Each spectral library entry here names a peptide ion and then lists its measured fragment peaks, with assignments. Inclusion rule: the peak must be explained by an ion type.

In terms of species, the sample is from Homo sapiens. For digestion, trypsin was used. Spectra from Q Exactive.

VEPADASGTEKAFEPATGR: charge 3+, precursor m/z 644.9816
- 141.101 = 5 int PA-CO
- 169.097 = 6 int PA
- 175.118 = 15 y1
- 201.123 = 28 a2
- 229.117 = 14 b2
- 230.113 = 2 int ATG
- 284.122 = 14 int PAD
- 355.160 = 3 int PADA
- 501.277 = 43 y5
- 630.316 = 11 y6
- 667.320 = 5 y13-NH3++
- 777.386 = 17 y7
- 831.398 = 3 y8-NH3
- 848.416 = 27 y8
- 976.517 = 5 y9
- 1421.708 = 12 y14
- 1536.725 = 52 y15
- 1607.761 = 23 y16
- 1704.811 = 100 y17
Match confidence: high, 99%

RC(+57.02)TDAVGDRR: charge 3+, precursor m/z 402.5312
- 166.113 = 17 y2++
- 175.118 = 13 y1
- 314.194 = 6 y2-NH3
- 396.853 = 8 prec-NH3+++
- 486.241 = 11 y4-NH3
- 503.266 = 2 y4
- 516.187 = 5 b4-NH3
- 533.210 = 26 b4
- 604.247 = 12 b5
- 673.370 = 21 y6
- 875.367 = 10 b8
- 1049.475 = 11 y9
- 1205.573 = 100 prec
Match confidence: high, 99%